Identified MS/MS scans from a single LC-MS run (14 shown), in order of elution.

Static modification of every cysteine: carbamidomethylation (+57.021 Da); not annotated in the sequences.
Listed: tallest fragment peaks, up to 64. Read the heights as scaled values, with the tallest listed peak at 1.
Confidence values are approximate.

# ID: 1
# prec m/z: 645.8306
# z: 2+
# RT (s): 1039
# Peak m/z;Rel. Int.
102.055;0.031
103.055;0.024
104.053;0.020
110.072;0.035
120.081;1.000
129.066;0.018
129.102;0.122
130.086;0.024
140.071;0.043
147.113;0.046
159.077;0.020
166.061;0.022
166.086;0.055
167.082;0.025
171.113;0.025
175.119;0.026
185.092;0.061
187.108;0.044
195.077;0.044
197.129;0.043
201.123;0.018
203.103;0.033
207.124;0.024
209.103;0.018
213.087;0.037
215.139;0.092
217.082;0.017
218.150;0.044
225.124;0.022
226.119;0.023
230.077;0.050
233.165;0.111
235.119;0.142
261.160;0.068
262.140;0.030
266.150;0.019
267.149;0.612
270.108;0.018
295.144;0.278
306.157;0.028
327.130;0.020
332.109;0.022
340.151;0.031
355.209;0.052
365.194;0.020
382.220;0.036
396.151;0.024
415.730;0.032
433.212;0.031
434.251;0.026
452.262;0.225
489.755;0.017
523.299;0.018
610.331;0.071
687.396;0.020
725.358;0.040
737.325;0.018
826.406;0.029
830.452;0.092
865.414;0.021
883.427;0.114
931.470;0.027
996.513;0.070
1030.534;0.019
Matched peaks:
- 147.113: y1 +K
- 218.150: y2 +A
- 355.209: y3 +H
- 452.262: y4 +P
- 523.299: y5 +A
- 610.331: y6 +S
- 725.358: y7 +D
- 826.406: y8 +T
- 883.427: y9 +G
- 996.513: y10 +L
- 295.144: b2 +FF
- 129.102: y1-H2O
- 130.086: y1-NH3
- 201.123: y2-NH3
- 434.251: y4-H2O
- 865.414: y9-H2O
- 433.212: y9-H2O++
- 489.755: y10-H2O++
- 267.149: a2
- 159.077: internal GT
- 171.113: internal LG
- 207.124: internal PH-CO
- 209.103: internal HA
- 217.082: internal TD
- 233.165: internal FL-CO
- 235.119: internal PH
- 261.160: internal FL
- 306.157: internal APH
- 110.072: Imm-H
- 120.081: Imm-F
Peptide: FFLGTDSAPHAK
Posterior probability: 99%
Bond coverage: 10 of 11 | Source protein: Dihydroorotase (pyrC, A0AAW4AQE6)

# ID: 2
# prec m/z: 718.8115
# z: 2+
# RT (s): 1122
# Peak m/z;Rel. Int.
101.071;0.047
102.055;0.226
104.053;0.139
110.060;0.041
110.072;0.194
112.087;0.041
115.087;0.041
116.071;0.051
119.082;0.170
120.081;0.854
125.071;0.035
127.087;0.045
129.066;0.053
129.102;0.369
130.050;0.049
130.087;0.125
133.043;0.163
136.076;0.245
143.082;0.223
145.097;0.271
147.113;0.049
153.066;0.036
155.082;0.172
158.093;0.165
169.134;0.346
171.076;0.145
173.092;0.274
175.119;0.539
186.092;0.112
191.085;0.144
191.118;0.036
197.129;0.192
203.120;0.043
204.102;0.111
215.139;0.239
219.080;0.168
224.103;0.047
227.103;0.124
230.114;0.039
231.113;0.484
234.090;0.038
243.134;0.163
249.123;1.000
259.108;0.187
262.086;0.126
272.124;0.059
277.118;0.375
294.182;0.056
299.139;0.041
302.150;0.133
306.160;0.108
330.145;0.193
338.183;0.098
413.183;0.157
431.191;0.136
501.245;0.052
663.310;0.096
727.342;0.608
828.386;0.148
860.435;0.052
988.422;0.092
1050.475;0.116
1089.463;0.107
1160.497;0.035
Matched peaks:
- 175.119: y1 +R
- 338.183: y2 +Y
- 501.245: y3 +Y
- 727.342: y5 +PE
- 828.386: y6 +T
- 988.422: y7 +C
- 1089.463: y8 +T
- 1160.497: y9 +A
- 277.118: b2 +EF
- 158.093: y1-NH3
- 259.108: b2-H2O
- 330.145: b3-H2O
- 431.191: b4-H2O
- 102.055: a1
- 249.123: a2
- 145.097: internal AT-CO
- 155.082: internal AT-H2O
- 173.092: internal AT
- 227.103: internal PE
- 234.090: internal TC-CO
- 262.086: internal TC
- 112.087: Imm-R-NH3
- 120.081: Imm-F
- 133.043: Imm-C(cam)
- 136.076: Imm-Y
Peptide: EFATCTPEYYR
Posterior probability: 99%
Bond coverage: 8 of 10 | Source protein: Leucine--tRNA ligase (leuS, A0ABR9YZ81)

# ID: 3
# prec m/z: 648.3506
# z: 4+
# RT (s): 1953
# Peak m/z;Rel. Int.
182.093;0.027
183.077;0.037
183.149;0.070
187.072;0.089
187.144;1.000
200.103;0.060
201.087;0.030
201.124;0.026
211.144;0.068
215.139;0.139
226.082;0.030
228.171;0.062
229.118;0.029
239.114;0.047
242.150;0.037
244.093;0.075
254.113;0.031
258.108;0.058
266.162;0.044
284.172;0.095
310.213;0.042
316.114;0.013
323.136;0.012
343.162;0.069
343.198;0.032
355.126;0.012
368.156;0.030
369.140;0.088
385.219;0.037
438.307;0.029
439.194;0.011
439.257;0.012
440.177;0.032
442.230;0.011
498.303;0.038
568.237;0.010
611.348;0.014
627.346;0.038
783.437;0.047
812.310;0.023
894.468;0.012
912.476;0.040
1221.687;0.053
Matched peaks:
- 284.172: y2 +HK
- 385.219: y3 +T
- 498.303: y4 +L
- 627.346: y5 +E
- 783.437: y7 +GV
- 912.476: y8 +E
- 1221.687: y11 +PLV
- 611.348: y11++
- 215.139: b2 +TI
- 343.198: b3 +Q
- 266.162: y2-H2O
- 894.468: y8-H2O
- 187.144: a2
- 183.077: internal AE-H2O
- 183.149: internal PL-CO
- 187.072: internal AD
- 200.103: internal QA
- 201.087: internal AE
- 201.124: internal EV-CO
- 211.144: internal PL
- 226.082: internal EN-H2O
- 228.171: internal VK
- 229.118: internal EV
- 239.114: internal TH
- 242.150: internal IQ
- 244.093: internal EN
- 258.108: internal AAD
- 310.213: internal PLV
- 316.114: internal DAE
- 343.162: internal NEV
- 438.307: internal VKPL
- 439.257: internal PLVE
- 442.230: internal NEVV
Peptide: TIQAADAENEVVKPLVEGVELTHK
Posterior probability: 90%
Bond coverage: 9 of 23 | Source protein: Protein GrpE (grpE, A0A1V9JW21)

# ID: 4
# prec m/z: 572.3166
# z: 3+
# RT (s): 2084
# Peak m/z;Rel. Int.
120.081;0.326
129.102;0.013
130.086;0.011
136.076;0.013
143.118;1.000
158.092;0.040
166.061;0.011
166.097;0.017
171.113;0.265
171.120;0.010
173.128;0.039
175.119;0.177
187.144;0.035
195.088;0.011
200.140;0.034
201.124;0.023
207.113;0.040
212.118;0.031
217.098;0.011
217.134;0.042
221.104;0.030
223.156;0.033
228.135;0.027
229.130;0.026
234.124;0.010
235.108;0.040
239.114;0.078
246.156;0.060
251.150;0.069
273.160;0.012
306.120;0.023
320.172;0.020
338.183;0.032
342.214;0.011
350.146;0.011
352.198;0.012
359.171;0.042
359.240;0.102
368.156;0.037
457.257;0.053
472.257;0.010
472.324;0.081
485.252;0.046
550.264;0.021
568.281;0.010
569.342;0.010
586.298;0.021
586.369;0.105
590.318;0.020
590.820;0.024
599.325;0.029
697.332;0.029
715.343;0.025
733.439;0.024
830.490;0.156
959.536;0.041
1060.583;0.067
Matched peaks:
- 175.119: y1 +R
- 246.156: y2 +A
- 359.240: y3 +I
- 472.324: y4 +I
- 586.369: y5 +N
- 733.439: y6 +F
- 830.490: y7 +P
- 959.536: y8 +E
- 1060.583: y9 +T
- 599.325: y10++ +H
- 171.113: b2 +AV
- 158.092: y1-NH3
- 229.130: y2-NH3
- 342.214: y3-NH3
- 569.342: y5-NH3
- 590.318: y10-H2O++
- 143.118: a2
- 173.128: internal SL-CO
- 200.140: internal NI-CO
- 201.124: internal SL
- 207.113: internal FS-CO
- 217.098: internal FS-H2O
- 221.104: internal HT-H2O
- 223.156: internal LH-CO
- 228.135: internal NI
- 235.108: internal FS
- 239.114: internal HT
- 251.150: internal LH
- 320.172: internal SLH-H2O
- 338.183: internal SLH
- 350.146: internal HTE-H2O
- 352.198: internal LHT
- 359.171: internal PFN
- 368.156: internal HTE
- 472.257: internal PFNI
- 485.252: internal FSLH
- 120.081: Imm-F
- 590.820: y10-H2O++ M+1
Peptide: AVFSLHTEPFNIIAR
Posterior probability: 99%
Bond coverage: 11 of 14

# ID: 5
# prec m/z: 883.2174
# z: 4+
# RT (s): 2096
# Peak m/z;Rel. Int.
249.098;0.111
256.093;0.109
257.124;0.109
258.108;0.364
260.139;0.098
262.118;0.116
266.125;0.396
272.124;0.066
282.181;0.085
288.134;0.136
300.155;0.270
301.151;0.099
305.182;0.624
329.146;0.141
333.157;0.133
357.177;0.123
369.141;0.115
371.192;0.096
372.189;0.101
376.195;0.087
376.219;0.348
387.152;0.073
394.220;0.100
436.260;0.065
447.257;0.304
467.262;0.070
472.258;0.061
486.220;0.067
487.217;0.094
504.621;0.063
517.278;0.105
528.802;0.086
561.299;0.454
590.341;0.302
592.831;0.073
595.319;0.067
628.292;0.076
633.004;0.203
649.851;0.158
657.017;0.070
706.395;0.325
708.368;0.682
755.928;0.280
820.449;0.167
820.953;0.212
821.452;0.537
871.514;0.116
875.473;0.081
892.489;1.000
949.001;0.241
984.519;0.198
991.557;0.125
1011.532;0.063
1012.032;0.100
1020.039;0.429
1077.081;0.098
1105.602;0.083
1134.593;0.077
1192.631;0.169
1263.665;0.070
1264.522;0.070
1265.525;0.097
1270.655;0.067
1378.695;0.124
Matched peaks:
- 305.182: y3 +TGK
- 376.219: y4 +A
- 447.257: y5 +A
- 561.299: y6 +N
- 708.368: y7 +F
- 821.452: y8 +I
- 892.489: y9 +A
- 991.557: y10 +V
- 1105.602: y11 +N
- 1192.631: y12 +S
- 1263.665: y13 +A
- 1378.695: y14 +D
- 266.125: b2 +HQ
- 394.220: b3 +K
- 590.341: b5 +PV
- 871.514: b8 +PAL
- 436.260: b8++
- 528.802: b10++ +GQ
- 592.831: b11++ +Q
- 649.851: b13++ +GG
- 706.395: b14++ +I
- 755.928: b15++ +V
- 820.449: b16++ +E
- 949.001: b18++ +QE
- 633.004: b18+++
- 984.519: b19++ +A
- 1020.039: b20++ +A
- 249.098: b2-NH3
- 1011.532: b20-NH3++
- 257.124: internal QQ
- 258.108: internal EQ
- 262.118: internal FN
- 272.124: internal EAA
- 282.181: internal PAL
- 300.155: internal AID
- 301.151: internal SNV
- 329.146: internal QEA
- 333.157: internal FNA
- 357.177: internal VEQ
- 369.141: internal EQE-H2O
- 371.192: internal AAID
- 372.189: internal ASNV
- 387.152: internal EQE
- 467.262: internal PALGQ
- 486.220: internal VEQE
- 595.319: internal PALGQQ
- 820.953: b16++ M+1
- 1012.032: b20-NH3++ M+1
Peptide: HQKPVPALGQQGGIVEQEAAIDASNVAIFNAATGK
Posterior probability: 99%
Bond coverage: 25 of 34 | Source protein: Large ribosomal subunit protein uL24 (rplX, A0A191W6I7)

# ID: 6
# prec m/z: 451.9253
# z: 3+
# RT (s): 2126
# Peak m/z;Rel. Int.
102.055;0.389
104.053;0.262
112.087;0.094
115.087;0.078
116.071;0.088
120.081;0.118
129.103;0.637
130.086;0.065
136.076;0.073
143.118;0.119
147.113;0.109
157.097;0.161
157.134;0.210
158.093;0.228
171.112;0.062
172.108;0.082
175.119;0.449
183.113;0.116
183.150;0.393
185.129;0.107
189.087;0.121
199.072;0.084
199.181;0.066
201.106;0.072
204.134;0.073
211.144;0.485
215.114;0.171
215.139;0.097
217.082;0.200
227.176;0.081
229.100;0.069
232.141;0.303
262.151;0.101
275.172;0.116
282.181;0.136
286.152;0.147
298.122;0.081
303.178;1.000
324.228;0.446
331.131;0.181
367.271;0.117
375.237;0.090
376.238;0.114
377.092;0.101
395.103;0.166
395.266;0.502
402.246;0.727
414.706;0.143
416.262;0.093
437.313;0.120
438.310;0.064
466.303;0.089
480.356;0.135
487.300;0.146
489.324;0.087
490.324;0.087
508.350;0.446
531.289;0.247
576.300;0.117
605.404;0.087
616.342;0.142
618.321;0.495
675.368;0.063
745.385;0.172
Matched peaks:
- 175.119: y1 +R
- 232.141: y2 +G
- 303.178: y3 +A
- 402.246: y4 +V
- 531.289: y5 +E
- 618.321: y6 +S
- 211.144: b2 +LP
- 324.228: b3 +L
- 437.313: b4 +L
- 508.350: b5 +A
- 605.404: b6 +P
- 158.093: y1-NH3
- 215.114: y2-NH3
- 286.152: y3-NH3
- 414.706: y8-H2O++
- 183.150: a2
- 480.356: a5
- 143.118: internal VA-CO
- 171.112: internal VA
- 189.087: internal SE-CO
- 199.072: internal SE-H2O
- 199.181: internal LL-CO
- 201.106: internal PM-CO
- 217.082: internal SE
- 227.176: internal LL
- 229.100: internal PM
- 282.181: internal LAP
- 395.266: internal PLLA
- 102.055: Imm-E
- 104.053: Imm-M
- 112.087: Imm-R-NH3
Peptide: LPLLAPMSEVAGR
Posterior probability: 99%
Bond coverage: 11 of 12 | Source protein: Alanine dehydrogenase (ald, A0ABD4KGP8)
Further peaks fit a co-eluting peptide: LAAPLIVVATEAGK (3+, m/z 451.61): y1 147.113, b2 185.129, y2 204.134, y3 275.172, b5 466.303, y6 576.300, y7 675.368

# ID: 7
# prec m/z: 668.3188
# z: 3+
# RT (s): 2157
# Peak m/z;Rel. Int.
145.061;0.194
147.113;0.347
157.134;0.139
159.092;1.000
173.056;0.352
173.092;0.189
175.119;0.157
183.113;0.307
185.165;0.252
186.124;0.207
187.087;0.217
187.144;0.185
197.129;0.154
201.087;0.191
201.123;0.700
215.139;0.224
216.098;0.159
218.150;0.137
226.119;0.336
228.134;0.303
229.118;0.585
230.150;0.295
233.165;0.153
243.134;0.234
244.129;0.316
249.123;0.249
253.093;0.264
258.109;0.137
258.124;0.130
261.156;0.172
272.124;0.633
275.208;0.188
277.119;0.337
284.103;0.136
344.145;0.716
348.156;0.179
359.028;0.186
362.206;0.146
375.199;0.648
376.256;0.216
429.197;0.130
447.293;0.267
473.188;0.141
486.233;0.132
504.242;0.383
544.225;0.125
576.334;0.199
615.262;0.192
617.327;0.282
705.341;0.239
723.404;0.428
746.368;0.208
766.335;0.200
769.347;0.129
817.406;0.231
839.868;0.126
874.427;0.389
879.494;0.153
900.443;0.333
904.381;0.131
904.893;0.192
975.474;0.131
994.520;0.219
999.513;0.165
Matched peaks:
- 147.113: y1 +K
- 261.156: y2 +N
- 375.199: y4 +GG
- 504.242: y5 +E
- 617.327: y6 +I
- 746.368: y7 +E
- 817.406: y8 +A
- 874.427: y9 +G
- 975.474: y10 +T
- 229.118: b2 +ID
- 344.145: b3 +D
- 244.129: y2-NH3
- 486.233: y5-H2O
- 201.123: a2
- 258.109: internal GAE
- 272.124: internal EAA
- 429.197: internal DIEA
- 473.188: internal DDIE
- 159.092: Imm-W
Peptide: IDDIEAAWNTGAEIEGGNK
Posterior probability: 99%
Bond coverage: 11 of 18

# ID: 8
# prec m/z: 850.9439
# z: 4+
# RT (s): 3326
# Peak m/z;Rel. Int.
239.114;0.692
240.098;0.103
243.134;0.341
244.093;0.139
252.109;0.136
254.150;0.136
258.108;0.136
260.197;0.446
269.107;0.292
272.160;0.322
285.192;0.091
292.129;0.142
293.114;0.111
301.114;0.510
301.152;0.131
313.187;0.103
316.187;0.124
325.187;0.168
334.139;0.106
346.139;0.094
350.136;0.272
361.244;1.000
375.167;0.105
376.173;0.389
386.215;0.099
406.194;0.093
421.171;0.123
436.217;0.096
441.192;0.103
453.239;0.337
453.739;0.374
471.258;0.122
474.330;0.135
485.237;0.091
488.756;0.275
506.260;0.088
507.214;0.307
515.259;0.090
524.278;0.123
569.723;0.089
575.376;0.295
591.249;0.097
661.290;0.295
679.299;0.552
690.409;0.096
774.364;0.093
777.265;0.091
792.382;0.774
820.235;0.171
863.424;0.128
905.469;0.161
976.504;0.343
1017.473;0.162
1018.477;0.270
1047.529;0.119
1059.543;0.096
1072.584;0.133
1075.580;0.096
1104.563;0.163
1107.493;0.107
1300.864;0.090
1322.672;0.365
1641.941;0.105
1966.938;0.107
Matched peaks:
- 260.197: y2 +LK
- 361.244: y3 +T
- 474.330: y4 +I
- 575.376: y5 +T
- 690.409: y6 +D
- 1322.672: y11
- 239.114: b2 +TH
- 376.173: b3 +H
- 507.214: b4 +M
- 679.299: b6 +TA
- 792.382: b7 +I
- 905.469: b8 +L
- 453.239: b8++
- 976.504: b9 +A
- 488.756: b9++
- 524.278: b10++ +A
- 1104.563: b11 +G
- 661.290: b6-H2O
- 243.134: internal EL
- 252.109: internal HN
- 254.150: internal GLT-H2O
- 269.107: internal HM
- 272.160: internal GLT
- 292.129: internal AGY
- 293.114: internal YE
- 301.152: internal TQA
- 313.187: internal LAAG
- 316.187: internal TIT
- 350.136: internal GYE
- 421.171: internal AGYE
- 441.192: internal HMTA
- 453.739: b8++ M+1
Peptide: THHMTAILAAGLTQAGYELVHNSFFDTITLK
Posterior probability: 99%
Bond coverage: 15 of 30 | Source protein: Glycine dehydrogenase (decarboxylating) (gcvP, A0AAW4AYF6)

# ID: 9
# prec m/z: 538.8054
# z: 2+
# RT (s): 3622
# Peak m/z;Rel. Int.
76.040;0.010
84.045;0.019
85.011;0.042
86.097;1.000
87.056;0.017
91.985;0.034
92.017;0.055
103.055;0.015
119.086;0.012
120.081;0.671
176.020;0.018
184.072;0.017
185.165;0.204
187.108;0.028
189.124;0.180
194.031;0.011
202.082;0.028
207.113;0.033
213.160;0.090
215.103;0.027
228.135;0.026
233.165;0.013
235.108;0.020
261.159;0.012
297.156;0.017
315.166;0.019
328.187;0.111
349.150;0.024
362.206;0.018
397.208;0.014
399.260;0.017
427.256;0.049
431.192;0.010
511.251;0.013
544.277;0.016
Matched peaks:
- 76.040: y1 +G
- 189.124: y2 +L
- 213.160: b2 +VI
- 328.187: b3 +D
- 427.256: b4 +V
- 185.165: a2
- 399.260: a4
- 184.072: internal NS-H2O
- 187.108: internal DV-CO
- 202.082: internal NS
- 207.113: internal SF-CO
- 215.103: internal DV
- 228.135: internal LN
- 233.165: internal FL-CO
- 235.108: internal SF
- 261.159: internal FL
- 297.156: internal LNS-H2O
- 315.166: internal LNS
- 349.150: internal NSF
- 86.097: Imm-L/I
- 87.056: Imm-N
- 120.081: Imm-F
Peptide: VIDVLNSFLG
Posterior probability: 99%
Bond coverage: 5 of 9

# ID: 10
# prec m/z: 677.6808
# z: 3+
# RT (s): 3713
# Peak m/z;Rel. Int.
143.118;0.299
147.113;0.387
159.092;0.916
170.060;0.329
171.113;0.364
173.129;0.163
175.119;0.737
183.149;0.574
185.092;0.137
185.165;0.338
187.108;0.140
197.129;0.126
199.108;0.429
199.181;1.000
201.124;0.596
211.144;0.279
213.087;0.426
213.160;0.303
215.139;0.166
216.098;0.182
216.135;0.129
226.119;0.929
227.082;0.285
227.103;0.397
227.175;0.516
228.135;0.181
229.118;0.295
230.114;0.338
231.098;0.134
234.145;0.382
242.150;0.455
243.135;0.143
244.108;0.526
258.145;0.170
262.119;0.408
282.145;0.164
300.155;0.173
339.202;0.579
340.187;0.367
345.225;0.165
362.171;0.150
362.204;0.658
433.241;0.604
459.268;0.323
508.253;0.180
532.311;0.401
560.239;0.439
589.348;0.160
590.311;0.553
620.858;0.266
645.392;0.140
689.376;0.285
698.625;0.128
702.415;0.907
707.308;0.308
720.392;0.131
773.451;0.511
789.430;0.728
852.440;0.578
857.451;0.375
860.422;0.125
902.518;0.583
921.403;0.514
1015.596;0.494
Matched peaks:
- 175.119: y1 +R
- 345.225: y3 +AV
- 459.268: y4 +N
- 590.311: y5 +M
- 689.376: y6 +V
- 852.440: y7 +Y
- 171.113: b2 +IG
- 143.118: a2
Peptide: IGLPDPESELQYVMNAVR
Posterior probability: 90%
Bond coverage: 7 of 17 | Source protein: Uroporphyrinogen decarboxylase (hemE, A0AAW4B214)

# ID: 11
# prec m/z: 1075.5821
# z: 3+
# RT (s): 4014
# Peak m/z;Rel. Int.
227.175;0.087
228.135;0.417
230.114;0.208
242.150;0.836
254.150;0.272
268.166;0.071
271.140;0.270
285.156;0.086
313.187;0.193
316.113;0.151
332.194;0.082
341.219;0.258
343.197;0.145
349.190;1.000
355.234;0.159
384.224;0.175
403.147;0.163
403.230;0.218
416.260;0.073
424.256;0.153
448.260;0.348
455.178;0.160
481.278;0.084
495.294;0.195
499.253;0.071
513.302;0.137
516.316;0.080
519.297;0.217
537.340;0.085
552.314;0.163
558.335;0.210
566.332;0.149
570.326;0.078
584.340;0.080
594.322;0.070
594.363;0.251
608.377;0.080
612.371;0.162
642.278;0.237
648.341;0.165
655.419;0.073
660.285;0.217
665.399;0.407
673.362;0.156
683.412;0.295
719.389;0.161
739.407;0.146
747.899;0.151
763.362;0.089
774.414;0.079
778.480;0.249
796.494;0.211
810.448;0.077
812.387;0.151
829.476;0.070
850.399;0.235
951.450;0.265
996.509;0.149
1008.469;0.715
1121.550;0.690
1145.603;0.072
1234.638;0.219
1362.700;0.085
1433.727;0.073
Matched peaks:
- 349.190: y3 +MAK
- 448.260: y4 +V
- 519.297: y5 +A
- 648.341: y6 +E
- 763.362: y7 +D
- 850.399: y8 +S
- 951.450: y9 +T
- 1008.469: y10 +G
- 1121.550: y11 +I
- 1234.638: y12 +I
- 1362.700: y13 +Q
- 1433.727: y14 +A
- 242.150: b3 +GIA
- 341.219: b4 +V
- 612.371: b7 +GTL
- 683.412: b8 +A
- 796.494: b9 +I
- 481.278: b6-H2O
- 594.363: b7-H2O
- 665.399: b8-H2O
- 778.480: b9-H2O
- 655.419: a8
- 227.175: internal LL
- 228.135: internal AVG
- 271.140: internal AAQ
- 313.187: internal AQI
- 316.113: internal DEA
- 343.197: internal GTLA
- 355.234: internal QII
- 384.224: internal LAAQ
- 403.147: internal SDEA
Peptide: GIAVGTLAIGEAGAANAGLLAAQIIGTSDEAVMAK
Posterior probability: 99%
Bond coverage: 17 of 34 | Source protein: N5-carboxyaminoimidazole ribonucleotide mutase (purE, A0A1Q1LCW8)

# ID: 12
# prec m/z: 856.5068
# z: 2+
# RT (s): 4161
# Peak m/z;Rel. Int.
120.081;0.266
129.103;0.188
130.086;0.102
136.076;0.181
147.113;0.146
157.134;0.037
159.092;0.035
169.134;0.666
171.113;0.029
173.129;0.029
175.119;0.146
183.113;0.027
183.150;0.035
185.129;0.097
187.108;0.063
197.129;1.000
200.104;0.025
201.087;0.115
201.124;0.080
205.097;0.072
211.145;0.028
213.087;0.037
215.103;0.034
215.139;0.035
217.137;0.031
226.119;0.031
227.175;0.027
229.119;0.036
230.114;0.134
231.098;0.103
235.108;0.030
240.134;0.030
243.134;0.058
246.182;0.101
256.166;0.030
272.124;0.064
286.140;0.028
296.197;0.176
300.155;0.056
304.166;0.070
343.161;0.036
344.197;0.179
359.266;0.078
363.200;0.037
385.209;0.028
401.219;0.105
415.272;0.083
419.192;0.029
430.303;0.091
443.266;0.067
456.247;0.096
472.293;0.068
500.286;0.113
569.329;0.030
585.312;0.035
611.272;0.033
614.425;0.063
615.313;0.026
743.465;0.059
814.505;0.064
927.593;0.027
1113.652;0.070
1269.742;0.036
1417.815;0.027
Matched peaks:
- 147.113: y1 +K
- 246.182: y2 +V
- 359.266: y3 +L
- 430.303: y4 +A
- 614.425: y6 +AL
- 743.465: y7 +E
- 814.505: y8 +A
- 927.593: y9 +L
- 1113.652: y11 +DA
- 1269.742: y13 +GV
- 197.129: b2 +VP
- 296.197: b3 +V
- 443.266: b4 +F
- 500.286: b5 +G
- 129.103: y1-H2O
- 130.086: y1-NH3
- 169.134: a2
- 415.272: a4
- 472.293: a5
- 157.134: internal AL-CO
- 185.129: internal AL
- 187.108: internal VD-CO
- 201.087: internal AE
- 205.097: internal FG
- 215.103: internal VD
- 256.166: internal ALA
- 272.124: internal GVD
- 286.140: internal VDA
- 300.155: internal DAL
- 304.166: internal VFG
- 343.161: internal GVDA
- 344.197: internal PVF
- 385.209: internal ALAE
- 401.219: internal PVFG
- 419.192: internal FGVD
- 615.313: internal PVFGVD
- 120.081: Imm-F
Peptide: VPVFGVDALAEALALVK
Posterior probability: 99%
Bond coverage: 13 of 16 | Source protein: Autoinducer 2-binding periplasmic protein LuxP (mglB, A0A191W3L0)

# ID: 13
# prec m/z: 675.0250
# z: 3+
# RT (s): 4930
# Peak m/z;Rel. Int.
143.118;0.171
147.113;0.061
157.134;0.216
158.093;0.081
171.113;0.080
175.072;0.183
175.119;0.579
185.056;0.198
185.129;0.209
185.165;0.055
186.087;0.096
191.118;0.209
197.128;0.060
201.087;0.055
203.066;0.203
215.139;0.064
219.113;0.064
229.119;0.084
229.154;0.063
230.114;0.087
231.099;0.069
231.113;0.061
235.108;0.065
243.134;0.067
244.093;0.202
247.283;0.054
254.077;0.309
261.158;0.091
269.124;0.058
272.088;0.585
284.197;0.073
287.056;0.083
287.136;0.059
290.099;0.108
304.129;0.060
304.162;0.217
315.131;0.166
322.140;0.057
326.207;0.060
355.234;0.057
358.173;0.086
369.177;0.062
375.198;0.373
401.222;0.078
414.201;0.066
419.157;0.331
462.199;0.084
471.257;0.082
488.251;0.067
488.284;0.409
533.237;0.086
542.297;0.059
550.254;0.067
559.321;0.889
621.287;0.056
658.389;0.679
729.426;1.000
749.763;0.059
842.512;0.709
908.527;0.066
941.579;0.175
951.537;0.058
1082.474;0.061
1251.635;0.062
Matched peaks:
- 175.119: y1 +R
- 304.162: y2 +E
- 375.198: y3 +A
- 488.284: y4 +L
- 559.321: y5 +A
- 658.389: y6 +V
- 729.426: y7 +A
- 842.512: y8 +L
- 941.579: y9 +V
- 203.066: b2 +DS
- 290.099: b3 +S
- 550.254: b5 +FL
- 621.287: b6 +A
- 1082.474: b10
- 158.093: y1-NH3
- 287.136: y2-NH3
- 358.173: y3-NH3
- 471.257: y4-NH3
- 542.297: y5-NH3
- 185.056: b2-H2O
- 272.088: b3-H2O
- 419.157: b4-H2O
- 175.072: a2
- 143.118: internal AV-CO
- 157.134: internal LA-CO
- 171.113: internal AV
- 185.129: internal LA
- 186.087: internal AN
- 191.118: internal AF-CO
- 201.087: internal AE
- 219.113: internal AF
- 229.119: internal EV
- 235.108: internal SF
- 244.093: internal NE
- 261.158: internal FL
- 284.197: internal VLA
- 304.129: internal SSF-H2O
- 315.131: internal ANE
- 322.140: internal SSF
- 355.234: internal LAVA
- 414.201: internal ANEV
- 462.199: internal FANE
Peptide: DSSFLAFANEVLAVALAER
Posterior probability: 99%
Bond coverage: 13 of 18 | Source protein: Elongation factor Ts (tsf, A0ABD4QSC8)

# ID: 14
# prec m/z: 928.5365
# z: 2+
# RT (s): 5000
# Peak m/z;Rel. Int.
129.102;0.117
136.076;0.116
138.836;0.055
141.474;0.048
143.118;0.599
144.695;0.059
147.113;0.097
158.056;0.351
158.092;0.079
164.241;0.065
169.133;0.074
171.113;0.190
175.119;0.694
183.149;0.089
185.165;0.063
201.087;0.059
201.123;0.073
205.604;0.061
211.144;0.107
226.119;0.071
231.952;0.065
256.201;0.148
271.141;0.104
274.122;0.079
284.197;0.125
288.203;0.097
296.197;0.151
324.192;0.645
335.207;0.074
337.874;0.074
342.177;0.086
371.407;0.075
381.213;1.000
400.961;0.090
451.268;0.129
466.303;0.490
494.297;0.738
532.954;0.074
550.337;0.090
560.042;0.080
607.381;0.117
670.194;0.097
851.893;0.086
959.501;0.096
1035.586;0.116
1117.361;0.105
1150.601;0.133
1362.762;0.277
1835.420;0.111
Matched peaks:
- 175.119: y1 +R
- 288.203: y2 +L
- 451.268: y3 +Y
- 550.337: y4 +V
- 1035.586: y9
- 1150.601: y10 +D
- 1362.762: y12 +LV
- 324.192: b3 +[Gln->pyro-Glu]-QVI
- 381.213: b4 +G
- 494.297: b5 +I
- 607.381: b6 +L
- 158.092: y1-NH3
- 296.197: a3
- 466.303: a5
- 143.118: internal IG-CO
- 171.113: internal IG
- 201.087: internal AE
- 284.197: internal IGI
- 136.076: Imm-Y
Peptide: [Gln->pyro-Glu]-QVIGILVDSVAEVVYLR
Posterior probability: 99%
Bond coverage: 10 of 16

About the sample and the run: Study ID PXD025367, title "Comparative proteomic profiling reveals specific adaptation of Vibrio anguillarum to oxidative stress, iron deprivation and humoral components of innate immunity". Sample species: Vibrio anguillarum. Proteins were subjected to digestion with trypsin. Instrument and fragmentation method: Q Exactive, HCD.